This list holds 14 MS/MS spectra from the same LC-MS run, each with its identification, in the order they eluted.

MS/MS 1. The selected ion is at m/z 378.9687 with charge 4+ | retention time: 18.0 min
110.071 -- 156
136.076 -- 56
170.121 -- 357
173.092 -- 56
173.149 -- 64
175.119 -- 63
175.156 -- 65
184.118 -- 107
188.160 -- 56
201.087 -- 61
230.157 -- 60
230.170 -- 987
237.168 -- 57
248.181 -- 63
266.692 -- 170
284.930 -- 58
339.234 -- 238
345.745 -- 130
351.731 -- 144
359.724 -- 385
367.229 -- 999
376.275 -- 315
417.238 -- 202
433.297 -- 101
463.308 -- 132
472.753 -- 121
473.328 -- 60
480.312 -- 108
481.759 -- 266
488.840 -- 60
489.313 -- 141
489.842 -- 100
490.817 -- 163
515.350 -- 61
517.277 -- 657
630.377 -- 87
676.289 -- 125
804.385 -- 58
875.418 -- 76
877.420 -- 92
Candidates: {"(+229.16)-HIAEDADRK(+229.16)": 0.99}
Modifications: a TMT 6/10/11-plex tag on the N-terminus and a TMT 6/10/11-plex tag on K9
Cleavages seen: 7 of 8
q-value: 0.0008
Peaks accounted for:
376.275 y1
266.692 y2++
359.724 y4++
417.238 y5++
481.759 y6++
517.277 y7++
367.229 b1
184.118 b1++
480.312 b2
515.350 y2-NH3
630.377 y3-NH3
472.753 y6-H2O++
339.234 a1
173.092 int. AE-CO
201.087 int. AE
110.071 immonium H
230.170 cleaved tag

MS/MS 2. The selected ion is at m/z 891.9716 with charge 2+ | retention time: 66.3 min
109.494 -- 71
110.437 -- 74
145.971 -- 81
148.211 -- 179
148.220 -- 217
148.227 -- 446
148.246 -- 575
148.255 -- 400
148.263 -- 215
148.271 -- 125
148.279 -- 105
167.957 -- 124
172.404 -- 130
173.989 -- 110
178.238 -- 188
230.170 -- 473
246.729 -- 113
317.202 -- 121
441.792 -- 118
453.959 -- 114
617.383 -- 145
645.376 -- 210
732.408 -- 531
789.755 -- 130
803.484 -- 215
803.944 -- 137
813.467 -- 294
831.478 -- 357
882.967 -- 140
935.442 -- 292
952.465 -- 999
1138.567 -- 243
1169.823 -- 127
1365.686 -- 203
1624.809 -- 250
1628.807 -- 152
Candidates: {"(+229.16)-STGGISVPGPMGPSGPR": 0.90}
Modifications: a TMT 6/10/11-plex tag on the N-terminus
Cleavages seen: 5 of 16
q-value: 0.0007
Peaks accounted for:
952.465 y10
1138.567 y12
1365.686 y15
317.202 b1
645.376 b5
732.408 b6
831.478 b7
935.442 y10-NH3
813.467 b7-H2O
617.383 a5
803.484 a7
882.967 parent-H2O++
230.170 cleaved tag

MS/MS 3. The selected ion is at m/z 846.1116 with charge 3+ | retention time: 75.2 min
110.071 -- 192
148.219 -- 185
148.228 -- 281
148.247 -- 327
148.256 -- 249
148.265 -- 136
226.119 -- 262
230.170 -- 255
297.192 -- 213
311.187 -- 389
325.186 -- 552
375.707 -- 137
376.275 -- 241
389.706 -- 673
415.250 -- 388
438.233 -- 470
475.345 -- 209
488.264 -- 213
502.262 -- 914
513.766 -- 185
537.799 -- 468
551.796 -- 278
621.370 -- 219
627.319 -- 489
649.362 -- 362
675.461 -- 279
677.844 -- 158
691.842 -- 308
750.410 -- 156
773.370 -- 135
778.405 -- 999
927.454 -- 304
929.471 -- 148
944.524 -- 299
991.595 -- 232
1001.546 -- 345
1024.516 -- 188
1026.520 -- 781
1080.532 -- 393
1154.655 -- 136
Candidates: {"(+229.16)-IVSSNDVGHDEYSTQSLVK(+229.16)": 0.90}
Modifications: a TMT 6/10/11-plex tag on the N-terminus and a TMT 6/10/11-plex tag on K19
Cleavages seen: 8 of 18
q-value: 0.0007
Peaks accounted for:
376.275 y1
475.345 y2
675.461 y4
991.595 y7
1154.655 y8
944.524 b7
1001.546 b8
627.319 b10++
691.842 b11++
773.370 b12++
110.071 immonium H
230.170 cleaved tag

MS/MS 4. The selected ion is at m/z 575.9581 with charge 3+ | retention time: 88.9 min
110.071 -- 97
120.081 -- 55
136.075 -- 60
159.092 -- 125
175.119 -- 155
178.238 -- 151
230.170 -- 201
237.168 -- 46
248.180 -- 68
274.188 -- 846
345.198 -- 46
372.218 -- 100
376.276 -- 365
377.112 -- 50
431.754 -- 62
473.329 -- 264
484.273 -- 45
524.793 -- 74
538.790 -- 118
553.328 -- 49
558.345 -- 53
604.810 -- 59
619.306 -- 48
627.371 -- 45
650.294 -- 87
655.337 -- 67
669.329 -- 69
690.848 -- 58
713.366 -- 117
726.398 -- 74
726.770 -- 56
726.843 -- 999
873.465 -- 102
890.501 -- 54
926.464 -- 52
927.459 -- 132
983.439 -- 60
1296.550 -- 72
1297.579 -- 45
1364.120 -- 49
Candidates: {"(+229.16)-DRLEFWC(+57.02)TDVR": 0.99}
Modifications: a TMT 6/10/11-plex tag on the N-terminus and carbamidomethylation on C7
Cleavages seen: 7 of 10
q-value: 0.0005
Peaks accounted for:
175.119 y1
274.188 y2
650.294 y5
983.439 y7
345.198 b1
372.218 b4++
890.501 b5
538.790 b6++
669.329 b8++
726.843 b9++
484.273 b2-NH3
726.398 b4-NH3
873.465 b5-NH3
377.112 int. C(+57.02)TD
120.081 immonium F
159.092 immonium W
230.170 cleaved tag

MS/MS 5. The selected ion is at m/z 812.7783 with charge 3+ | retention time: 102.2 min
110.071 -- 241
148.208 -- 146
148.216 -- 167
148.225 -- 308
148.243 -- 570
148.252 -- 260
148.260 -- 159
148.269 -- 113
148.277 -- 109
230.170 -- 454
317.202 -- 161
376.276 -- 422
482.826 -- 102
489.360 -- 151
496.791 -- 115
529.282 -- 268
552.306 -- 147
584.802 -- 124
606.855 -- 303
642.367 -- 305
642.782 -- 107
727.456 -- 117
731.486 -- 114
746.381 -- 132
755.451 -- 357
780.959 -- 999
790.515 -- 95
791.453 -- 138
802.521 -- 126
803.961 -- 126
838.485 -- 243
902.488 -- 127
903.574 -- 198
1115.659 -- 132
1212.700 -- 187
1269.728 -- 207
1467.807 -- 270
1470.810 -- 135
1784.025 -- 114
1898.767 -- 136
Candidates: {"(+229.16)-SPDLLM(+15.99)HQGPPDTAEIIK(+229.16)": 0.99}
Modifications: a TMT 6/10/11-plex tag on the N-terminus, oxidation on M6 and a TMT 6/10/11-plex tag on K18
Cleavages seen: 13 of 17
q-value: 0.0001
Peaks accounted for:
376.276 y1
489.360 y2
731.486 y4
802.521 y5
903.574 y6
1115.659 y8
1212.700 y9
606.855 y9++
1269.728 y10
317.202 b1
529.282 b3
642.367 b4
755.451 b5
902.488 b6
838.485 b6-CH4SO
727.456 a5
110.071 immonium H
230.170 cleaved tag

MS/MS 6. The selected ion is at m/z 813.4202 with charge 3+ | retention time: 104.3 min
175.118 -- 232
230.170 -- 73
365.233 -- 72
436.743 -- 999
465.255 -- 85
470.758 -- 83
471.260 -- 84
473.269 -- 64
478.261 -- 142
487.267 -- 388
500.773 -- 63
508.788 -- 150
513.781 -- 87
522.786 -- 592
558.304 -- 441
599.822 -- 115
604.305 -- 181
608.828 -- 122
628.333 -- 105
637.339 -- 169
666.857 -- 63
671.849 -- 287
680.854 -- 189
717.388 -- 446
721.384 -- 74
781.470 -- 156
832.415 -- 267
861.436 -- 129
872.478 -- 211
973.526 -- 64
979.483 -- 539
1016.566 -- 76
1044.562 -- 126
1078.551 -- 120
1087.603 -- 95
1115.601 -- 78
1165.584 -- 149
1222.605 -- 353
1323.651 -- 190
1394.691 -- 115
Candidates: {"(+229.16)-RGTGGVDTAATGSVFDISNLDR": 0.99}
Modifications: a TMT 6/10/11-plex tag on the N-terminus
Cleavages seen: 12 of 21
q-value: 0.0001
Peaks accounted for:
175.118 y1
604.305 y5
717.388 y6
832.415 y7
979.483 y8
1078.551 y9
1165.584 y10
1222.605 y11
1323.651 y12
1394.691 y13
872.478 b7
436.743 b7++
973.526 b8
487.267 b8++
1044.562 b9
522.786 b9++
1115.601 b10
558.304 b10++
608.828 b11++
637.339 b12++
680.854 b13++
861.436 b16++
478.261 b8-H2O++
513.781 b9-H2O++
599.822 b11-H2O++
628.333 b12-H2O++
671.849 b13-H2O++
721.384 b14-H2O++
1016.566 a9
1087.603 a10
230.170 cleaved tag

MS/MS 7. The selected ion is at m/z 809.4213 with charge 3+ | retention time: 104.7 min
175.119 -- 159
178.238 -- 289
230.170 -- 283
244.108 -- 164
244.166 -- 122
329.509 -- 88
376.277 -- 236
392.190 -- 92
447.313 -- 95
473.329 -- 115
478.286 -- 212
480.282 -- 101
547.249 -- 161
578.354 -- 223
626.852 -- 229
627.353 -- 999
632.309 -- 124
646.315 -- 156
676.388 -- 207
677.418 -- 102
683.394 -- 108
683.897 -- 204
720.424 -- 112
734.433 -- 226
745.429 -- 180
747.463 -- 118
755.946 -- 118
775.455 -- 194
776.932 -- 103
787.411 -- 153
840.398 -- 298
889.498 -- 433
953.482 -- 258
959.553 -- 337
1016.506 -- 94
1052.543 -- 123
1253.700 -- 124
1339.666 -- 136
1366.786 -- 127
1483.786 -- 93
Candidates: {"(+229.16)-TFPTVNPTTGEVIGHVAEGDR": 0.99}
Modifications: a TMT 6/10/11-plex tag on the N-terminus
Cleavages seen: 12 of 20
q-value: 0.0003
Peaks accounted for:
175.119 y1
547.249 y5
646.315 y6
392.190 y7++
840.398 y8
953.482 y9
1052.543 y10
1339.666 y13
478.286 b2
676.388 b4
775.455 b5
889.498 b6
747.463 a5
230.170 cleaved tag

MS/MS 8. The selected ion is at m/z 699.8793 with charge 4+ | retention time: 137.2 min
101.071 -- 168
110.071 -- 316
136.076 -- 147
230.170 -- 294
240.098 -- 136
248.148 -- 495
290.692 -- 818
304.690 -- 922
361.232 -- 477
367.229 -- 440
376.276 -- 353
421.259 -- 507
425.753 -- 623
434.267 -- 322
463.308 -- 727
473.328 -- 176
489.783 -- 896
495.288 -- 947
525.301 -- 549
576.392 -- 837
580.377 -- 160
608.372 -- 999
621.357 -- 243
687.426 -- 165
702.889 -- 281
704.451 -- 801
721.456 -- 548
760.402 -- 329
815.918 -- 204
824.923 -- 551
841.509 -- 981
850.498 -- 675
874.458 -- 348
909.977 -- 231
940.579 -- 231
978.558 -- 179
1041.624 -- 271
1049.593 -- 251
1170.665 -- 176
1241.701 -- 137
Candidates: {"(+229.16)-HQILEQAVEDYAETVHQLSK(+229.16)": 0.99}
Modifications: a TMT 6/10/11-plex tag on the N-terminus and a TMT 6/10/11-plex tag on K20
Cleavages seen: 19 of 19
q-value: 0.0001
Peaks accounted for:
376.276 y1
463.308 y2
576.392 y3
704.451 y4
841.509 y5
421.259 y5++
940.579 y6
1041.624 y7
1170.665 y8
1241.701 y9
621.357 y9++
702.889 y10++
760.402 y11++
824.923 y12++
874.458 y13++
909.977 y14++
367.229 b1
495.288 b2
248.148 b2++
608.372 b3
304.690 b3++
721.456 b4
361.232 b4++
850.498 b5
425.753 b5++
978.558 b6
489.783 b6++
1049.593 b7
525.301 b7++
687.426 y4-NH3
815.918 y12-H2O++
580.377 a3
101.071 immonium Q
110.071 immonium H
136.076 immonium Y
230.170 cleaved tag

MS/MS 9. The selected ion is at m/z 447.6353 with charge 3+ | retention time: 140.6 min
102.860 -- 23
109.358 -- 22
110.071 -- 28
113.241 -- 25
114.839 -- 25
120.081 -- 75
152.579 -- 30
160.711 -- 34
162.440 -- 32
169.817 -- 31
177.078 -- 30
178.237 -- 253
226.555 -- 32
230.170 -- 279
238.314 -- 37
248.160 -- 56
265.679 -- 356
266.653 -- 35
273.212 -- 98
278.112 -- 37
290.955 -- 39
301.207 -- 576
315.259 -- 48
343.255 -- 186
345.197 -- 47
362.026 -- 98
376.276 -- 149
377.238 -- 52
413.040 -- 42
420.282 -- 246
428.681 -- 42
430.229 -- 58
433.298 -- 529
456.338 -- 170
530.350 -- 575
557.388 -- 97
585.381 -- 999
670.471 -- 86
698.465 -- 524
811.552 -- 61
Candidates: {"(+229.16)-LLELLPGK(+229.16)": 0.99}
Modifications: a TMT 6/10/11-plex tag on the N-terminus and a TMT 6/10/11-plex tag on K8
Cleavages seen: 7 of 7
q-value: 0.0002
Peaks accounted for:
376.276 y1
433.298 y2
530.350 y3
265.679 y3++
343.255 b1
456.338 b2
585.381 b3
698.465 b4
811.552 b5
315.259 a1
557.388 a3
670.471 a4
230.170 cleaved tag

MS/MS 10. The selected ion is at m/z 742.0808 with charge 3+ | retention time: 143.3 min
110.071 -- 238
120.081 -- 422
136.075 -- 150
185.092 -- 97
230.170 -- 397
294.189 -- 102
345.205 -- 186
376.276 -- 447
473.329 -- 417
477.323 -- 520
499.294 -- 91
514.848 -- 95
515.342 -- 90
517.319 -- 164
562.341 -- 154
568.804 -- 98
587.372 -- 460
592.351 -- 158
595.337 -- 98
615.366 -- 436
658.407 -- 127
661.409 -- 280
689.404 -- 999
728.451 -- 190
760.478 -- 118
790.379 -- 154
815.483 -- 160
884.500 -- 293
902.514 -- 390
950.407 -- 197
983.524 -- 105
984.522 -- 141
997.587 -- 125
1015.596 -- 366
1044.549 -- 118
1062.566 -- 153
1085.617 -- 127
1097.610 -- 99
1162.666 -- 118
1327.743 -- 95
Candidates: {"(+229.16)-LGNTISSLFGGGTTPDTK(+229.16)": 0.99}
Modifications: a TMT 6/10/11-plex tag on the N-terminus and a TMT 6/10/11-plex tag on K18
Cleavages seen: 10 of 17
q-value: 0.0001
Peaks accounted for:
376.276 y1
477.323 y2
592.351 y3
689.404 y4
345.205 y4++
1062.566 y9
615.366 b4
728.451 b5
815.483 b6
902.514 b7
1015.596 b8
1162.666 b9
1044.549 y9-H2O
884.500 b7-H2O
997.587 b8-H2O
587.372 a4
120.081 immonium F
230.170 cleaved tag

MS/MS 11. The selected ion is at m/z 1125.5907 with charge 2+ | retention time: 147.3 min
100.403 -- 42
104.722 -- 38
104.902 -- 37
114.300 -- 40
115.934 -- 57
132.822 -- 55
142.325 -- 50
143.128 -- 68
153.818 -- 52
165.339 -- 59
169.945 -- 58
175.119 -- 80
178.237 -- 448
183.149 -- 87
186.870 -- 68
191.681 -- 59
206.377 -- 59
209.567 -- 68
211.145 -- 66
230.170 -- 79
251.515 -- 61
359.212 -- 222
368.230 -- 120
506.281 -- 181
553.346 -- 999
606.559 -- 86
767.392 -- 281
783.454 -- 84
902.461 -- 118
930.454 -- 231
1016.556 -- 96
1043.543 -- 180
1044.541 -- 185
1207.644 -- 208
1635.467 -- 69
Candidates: {"(+229.16)-EFFNYLPLSNQDPAPIR": 0.90}
Modifications: a TMT 6/10/11-plex tag on the N-terminus
Cleavages seen: 7 of 16
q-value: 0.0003
Peaks accounted for:
175.119 y1
553.346 y5
1207.644 y11
359.212 b1
506.281 b2
767.392 b4
930.454 b5
1043.543 b6
368.230 y3-NH3
902.461 a5
183.149 int. LP-CO
211.145 int. LP
230.170 cleaved tag
1044.541 b6 isotope

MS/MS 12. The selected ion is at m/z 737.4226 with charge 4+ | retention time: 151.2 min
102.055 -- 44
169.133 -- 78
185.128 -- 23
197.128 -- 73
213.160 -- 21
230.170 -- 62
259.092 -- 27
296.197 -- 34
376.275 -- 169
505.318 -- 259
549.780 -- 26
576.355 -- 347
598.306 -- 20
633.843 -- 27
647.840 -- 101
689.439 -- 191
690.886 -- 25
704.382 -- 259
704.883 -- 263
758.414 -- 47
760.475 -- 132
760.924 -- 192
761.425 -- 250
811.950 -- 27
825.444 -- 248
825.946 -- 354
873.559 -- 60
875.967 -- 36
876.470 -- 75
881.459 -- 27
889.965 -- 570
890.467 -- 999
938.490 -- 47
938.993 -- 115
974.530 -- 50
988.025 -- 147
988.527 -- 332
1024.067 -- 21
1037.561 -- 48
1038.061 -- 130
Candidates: {"(+229.16)-AWRDPNEPVLLEEPVVLALAEK(+229.16)": 0.99}
Modifications: a TMT 6/10/11-plex tag on the N-terminus and a TMT 6/10/11-plex tag on K22
Cleavages seen: 16 of 21
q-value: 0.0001
Peaks accounted for:
376.275 y1
505.318 y2
576.355 y3
689.439 y4
760.475 y5
873.559 y6
758.414 b4
549.780 b7++
598.306 b8++
647.840 b9++
704.382 b10++
760.924 b11++
825.444 b12++
889.965 b13++
938.490 b14++
988.025 b15++
1037.561 b16++
881.459 b13-NH3++
169.133 int. PV-CO
185.128 int. LA
197.128 int. PV
213.160 int. VL
259.092 int. EE
296.197 int. PVV
102.055 immonium E
230.170 cleaved tag
704.883 b10++ isotope
761.425 b11++ isotope
825.946 b12++ isotope
890.467 b13++ isotope
988.527 b15++ isotope

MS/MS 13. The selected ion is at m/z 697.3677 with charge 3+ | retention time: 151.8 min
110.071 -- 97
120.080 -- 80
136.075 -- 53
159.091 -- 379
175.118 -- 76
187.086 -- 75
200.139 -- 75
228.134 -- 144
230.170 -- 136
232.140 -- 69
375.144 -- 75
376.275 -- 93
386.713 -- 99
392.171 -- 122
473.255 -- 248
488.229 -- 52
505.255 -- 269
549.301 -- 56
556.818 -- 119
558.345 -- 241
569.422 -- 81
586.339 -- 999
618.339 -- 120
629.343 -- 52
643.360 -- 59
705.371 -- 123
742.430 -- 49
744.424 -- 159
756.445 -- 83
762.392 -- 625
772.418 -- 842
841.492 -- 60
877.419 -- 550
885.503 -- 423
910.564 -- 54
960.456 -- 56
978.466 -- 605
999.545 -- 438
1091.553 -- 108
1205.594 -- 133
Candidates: {"(+229.16)-ENLWLNLTDGSILC(+57.02)GR": 0.99}
Modifications: a TMT 6/10/11-plex tag on the N-terminus and carbamidomethylation on C14
Cleavages seen: 14 of 15
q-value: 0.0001
Peaks accounted for:
175.118 y1
232.140 y2
392.171 y3
505.255 y4
618.339 y5
705.371 y6
762.392 y7
877.419 y8
978.466 y9
1091.553 y10
1205.594 y11
473.255 b2
586.339 b3
772.418 b4
885.503 b5
999.545 b6
375.144 y3-NH3
488.229 y4-NH3
960.456 y9-H2O
558.345 a3
744.424 a4
200.139 int. NL-CO
228.134 int. NL
159.091 immonium W
230.170 cleaved tag

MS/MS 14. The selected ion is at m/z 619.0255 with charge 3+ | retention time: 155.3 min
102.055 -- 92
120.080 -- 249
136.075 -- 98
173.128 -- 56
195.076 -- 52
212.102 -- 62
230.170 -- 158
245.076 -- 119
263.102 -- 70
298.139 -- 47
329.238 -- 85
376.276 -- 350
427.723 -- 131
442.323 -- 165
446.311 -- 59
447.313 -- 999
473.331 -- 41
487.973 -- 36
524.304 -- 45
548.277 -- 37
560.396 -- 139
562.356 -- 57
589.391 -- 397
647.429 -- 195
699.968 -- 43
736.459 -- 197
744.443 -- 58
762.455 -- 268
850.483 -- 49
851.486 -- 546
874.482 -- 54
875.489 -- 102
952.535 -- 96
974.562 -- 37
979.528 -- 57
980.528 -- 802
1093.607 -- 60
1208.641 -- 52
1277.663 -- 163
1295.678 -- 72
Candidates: {"(+229.16)-VLFFDELDSIAK(+229.16)": 0.99}
Modifications: a TMT 6/10/11-plex tag on the N-terminus and a TMT 6/10/11-plex tag on K12
Cleavages seen: 11 of 11
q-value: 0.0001
Peaks accounted for:
376.276 y1
447.313 y2
560.396 y3
647.429 y4
762.455 y5
329.238 b1
442.323 b2
589.391 b3
736.459 b4
851.486 b5
980.528 b6
1093.607 b7
1208.641 b8
1295.678 b9
744.443 y5-H2O
1277.663 b9-H2O
952.535 a6
245.076 int. DE
263.102 int. FD
102.055 immonium E
120.080 immonium F
230.170 cleaved tag

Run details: The sample originates from Felis catus. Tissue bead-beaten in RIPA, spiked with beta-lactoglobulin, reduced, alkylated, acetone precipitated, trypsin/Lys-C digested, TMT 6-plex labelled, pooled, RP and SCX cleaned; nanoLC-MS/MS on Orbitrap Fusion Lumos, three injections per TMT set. Experimental condition: material: kidney medulla. Peptides were produced with trypsin as the protease. The mass spectrometer was Orbitrap Fusion Lumos.